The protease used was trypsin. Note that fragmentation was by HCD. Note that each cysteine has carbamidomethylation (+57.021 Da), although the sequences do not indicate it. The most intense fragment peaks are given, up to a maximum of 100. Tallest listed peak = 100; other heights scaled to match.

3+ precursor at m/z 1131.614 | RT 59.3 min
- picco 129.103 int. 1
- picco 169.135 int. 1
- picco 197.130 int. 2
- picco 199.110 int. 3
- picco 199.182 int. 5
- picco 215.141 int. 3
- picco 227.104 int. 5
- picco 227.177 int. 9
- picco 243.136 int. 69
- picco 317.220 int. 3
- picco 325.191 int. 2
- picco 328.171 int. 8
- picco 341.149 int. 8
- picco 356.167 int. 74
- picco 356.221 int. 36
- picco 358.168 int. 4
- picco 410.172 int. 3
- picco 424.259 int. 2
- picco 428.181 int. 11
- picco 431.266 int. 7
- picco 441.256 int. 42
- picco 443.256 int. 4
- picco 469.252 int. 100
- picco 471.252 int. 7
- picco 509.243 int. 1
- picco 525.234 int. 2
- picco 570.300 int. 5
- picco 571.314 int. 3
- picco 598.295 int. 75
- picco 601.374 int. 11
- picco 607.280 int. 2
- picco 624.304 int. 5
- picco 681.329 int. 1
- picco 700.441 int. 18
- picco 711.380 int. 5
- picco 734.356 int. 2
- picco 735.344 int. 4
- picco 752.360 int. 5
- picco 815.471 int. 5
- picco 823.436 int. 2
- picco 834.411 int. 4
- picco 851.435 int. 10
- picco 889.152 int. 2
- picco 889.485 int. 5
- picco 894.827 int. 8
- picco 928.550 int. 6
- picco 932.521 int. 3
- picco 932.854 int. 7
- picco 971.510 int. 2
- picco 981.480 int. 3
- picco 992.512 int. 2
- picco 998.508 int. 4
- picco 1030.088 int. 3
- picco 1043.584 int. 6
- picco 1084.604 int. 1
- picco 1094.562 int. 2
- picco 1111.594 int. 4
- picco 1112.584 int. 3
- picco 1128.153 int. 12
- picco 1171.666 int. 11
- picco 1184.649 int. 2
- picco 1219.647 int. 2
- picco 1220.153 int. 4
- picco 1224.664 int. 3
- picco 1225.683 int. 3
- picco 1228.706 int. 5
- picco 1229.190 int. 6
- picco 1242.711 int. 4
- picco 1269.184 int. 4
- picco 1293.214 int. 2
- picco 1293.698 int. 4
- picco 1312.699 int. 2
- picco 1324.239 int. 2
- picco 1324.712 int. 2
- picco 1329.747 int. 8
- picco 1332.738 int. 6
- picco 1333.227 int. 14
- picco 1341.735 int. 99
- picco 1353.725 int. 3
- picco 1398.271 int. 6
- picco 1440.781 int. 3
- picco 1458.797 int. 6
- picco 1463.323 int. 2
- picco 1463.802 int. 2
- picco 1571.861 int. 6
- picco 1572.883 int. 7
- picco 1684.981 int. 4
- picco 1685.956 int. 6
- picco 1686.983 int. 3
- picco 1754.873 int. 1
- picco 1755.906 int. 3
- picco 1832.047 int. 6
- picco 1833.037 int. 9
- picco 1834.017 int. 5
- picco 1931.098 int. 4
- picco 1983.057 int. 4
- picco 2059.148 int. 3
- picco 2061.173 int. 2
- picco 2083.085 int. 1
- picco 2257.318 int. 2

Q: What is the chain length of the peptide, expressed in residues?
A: The peptide is 32 residues long.

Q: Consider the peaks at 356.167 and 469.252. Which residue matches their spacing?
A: Observed difference: 113.085. Matching residue: leucine or isoleucine (L/I). Residue mass: 113.084.

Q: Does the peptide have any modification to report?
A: Reportable modification: yes; cyclisation to pyroglutamate on the N-terminus.

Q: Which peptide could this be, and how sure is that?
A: [Gln->pyro-Glu]-QMLLEIPENSPVGAVFLLESAKDLDVGINAVK
Est. probability: 0.99
Could also be: nothing close

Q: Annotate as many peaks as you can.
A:
m/z 129.103: y1-H2O
m/z 169.135: PV-CO internal
m/z 197.130: PV internal
m/z 199.110: PE-CO internal
m/z 199.182: LL-CO internal
m/z 215.141: LE-CO internal
m/z 227.104: PE internal
m/z 227.177: LL internal
m/z 243.136: LE internal
m/z 317.220: y3
m/z 325.191: PVGA internal
m/z 328.171: a3
m/z 341.149: PEN internal
m/z 356.167: b3
m/z 356.221: LLE internal
m/z 424.259: PVGAV internal
m/z 428.181: PENS internal
m/z 431.266: y4
m/z 441.256: a4
m/z 443.256: LLES internal
m/z 469.252: b4
m/z 525.234: PENSP internal
m/z 570.300: a5
m/z 598.295: b5
m/z 601.374: y6
m/z 624.304: PENSPV internal
m/z 700.441: y7
m/z 711.380: b6
m/z 815.471: y8
m/z 928.550: y9
m/z 1030.088: y20^2
m/z 1043.584: y10
m/z 1128.153: y22^2
m/z 1171.666: y11
m/z 1220.153: y24-NH3^2
m/z 1225.683: y12-NH3
m/z 1228.706: y24^2
m/z 1242.711: y12
m/z 1293.214: y25^2
m/z 1312.699: y13-NH3
m/z 1329.747: y13
m/z 1332.738: y26-H2O^2
m/z 1333.227: y26-NH3^2
m/z 1341.735: y26^2
m/z 1398.271: y27^2
m/z 1440.781: y14-H2O
m/z 1458.797: y14
m/z 1571.861: y15
m/z 1684.981: y16
m/z 1832.047: y17
m/z 1833.037: y17 iso1
m/z 1931.098: y18
m/z 2059.148: y20

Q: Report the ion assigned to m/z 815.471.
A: The ion observed at m/z 815.471 is y8. It represents the last 8 residues (DVGINAVK), charge 1+.

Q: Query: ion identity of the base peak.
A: The peak at m/z 469.252 is the ion b4, which here means the first 4 residues (QMLL), charge 1+.

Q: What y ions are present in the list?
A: y3, y4, y6, y7, y8, y9, y10, y11, y12, y13, y14, y15, y16, y17, y18, y20, y22, y24, y25, y26 and y27.